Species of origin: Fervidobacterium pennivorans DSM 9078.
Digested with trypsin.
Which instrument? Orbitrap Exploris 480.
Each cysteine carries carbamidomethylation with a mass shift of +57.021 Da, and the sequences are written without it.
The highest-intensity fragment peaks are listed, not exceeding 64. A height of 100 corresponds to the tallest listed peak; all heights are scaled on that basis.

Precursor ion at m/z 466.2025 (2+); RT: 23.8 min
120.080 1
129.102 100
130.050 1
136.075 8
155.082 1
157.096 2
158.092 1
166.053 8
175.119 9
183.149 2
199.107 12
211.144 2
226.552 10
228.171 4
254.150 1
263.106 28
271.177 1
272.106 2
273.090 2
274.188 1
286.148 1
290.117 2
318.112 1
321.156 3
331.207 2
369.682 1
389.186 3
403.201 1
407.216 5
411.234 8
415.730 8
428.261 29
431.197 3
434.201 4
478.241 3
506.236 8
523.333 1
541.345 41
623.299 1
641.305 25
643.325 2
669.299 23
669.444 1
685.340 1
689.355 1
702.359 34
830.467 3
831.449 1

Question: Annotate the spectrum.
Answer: 166.053 y(1); 263.106 y(2); 286.148 b(2); 506.236 b(4); 669.299 b(5); 199.107 y(2)-CH4SO; 478.241 a(4); 641.305 a(5); 434.201 p-CH4SO++; 136.075 immonium Y

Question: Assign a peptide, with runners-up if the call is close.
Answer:
#1 ERGYYPM[Oxidation] 95%

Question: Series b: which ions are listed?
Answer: b2, b4 and b5.

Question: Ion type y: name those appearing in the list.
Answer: y1 and y2.